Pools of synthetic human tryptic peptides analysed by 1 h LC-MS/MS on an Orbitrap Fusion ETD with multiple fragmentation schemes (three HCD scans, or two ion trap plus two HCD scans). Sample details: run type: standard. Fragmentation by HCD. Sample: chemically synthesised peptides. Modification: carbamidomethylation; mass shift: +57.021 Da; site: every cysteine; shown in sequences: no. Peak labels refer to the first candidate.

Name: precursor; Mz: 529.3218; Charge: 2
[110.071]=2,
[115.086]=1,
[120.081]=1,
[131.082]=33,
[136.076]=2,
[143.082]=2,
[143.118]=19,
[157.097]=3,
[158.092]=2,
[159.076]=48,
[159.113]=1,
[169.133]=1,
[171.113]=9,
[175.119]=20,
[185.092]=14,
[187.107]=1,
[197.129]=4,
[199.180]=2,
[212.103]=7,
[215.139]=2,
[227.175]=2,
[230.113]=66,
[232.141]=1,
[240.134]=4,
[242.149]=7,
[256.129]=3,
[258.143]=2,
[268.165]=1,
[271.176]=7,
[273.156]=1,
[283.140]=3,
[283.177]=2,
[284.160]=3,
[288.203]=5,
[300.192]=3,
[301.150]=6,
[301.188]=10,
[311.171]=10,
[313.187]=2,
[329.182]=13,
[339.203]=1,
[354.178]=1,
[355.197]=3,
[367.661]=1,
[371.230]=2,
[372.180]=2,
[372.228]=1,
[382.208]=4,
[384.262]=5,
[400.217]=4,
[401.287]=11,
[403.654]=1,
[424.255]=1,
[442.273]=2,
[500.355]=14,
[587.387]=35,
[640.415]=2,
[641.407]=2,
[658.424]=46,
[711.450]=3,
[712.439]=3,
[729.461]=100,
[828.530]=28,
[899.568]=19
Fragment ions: [(115.086, "int. AA-CO"), (131.082, "a2"), (143.082, "int. AA"), (143.118, "int. AV-CO"), (158.092, "y1-NH3"), (159.076, "b2"), (159.113, "int. SV-CO"), (171.113, "int. AV"), (175.119, "y1"), (187.107, "int. SV"), (199.180, "int. IL-CO"), (212.103, "b3-H2O"), (227.175, "int. IL"), (230.113, "b3"), (240.134, "int. ASV-H2O"), (242.149, "int. AAV"), (258.143, "int. ASV"), (271.176, "y2-NH3"), (288.203, "y2"), (300.192, "int. SVI"), (301.188, "a4"), (311.171, "b4-H2O"), (313.187, "int. AAVA"), (329.182, "b4"), (371.230, "int. ASVI"), (382.208, "b5-H2O"), (384.262, "y3-NH3"), (400.217, "b5"), (401.287, "y3"), (500.355, "y4"), (587.387, "y5"), (640.415, "y6-H2O"), (658.424, "y6"), (711.450, "y7-H2O"), (712.439, "y7-NH3"), (729.461, "y7"), (828.530, "y8"), (899.568, "y9")]
Best candidate: SAAVAASVILR
Conf.: 0.99
Modified residues: none
Calculated monoisotopic mass: 1056.6291 Da
Mass error: -0.1 ppm
Bonds covered: 9 of 10
Precursor neutral mass: 1056.629 Da
Residues the ladder does not order: S1-A2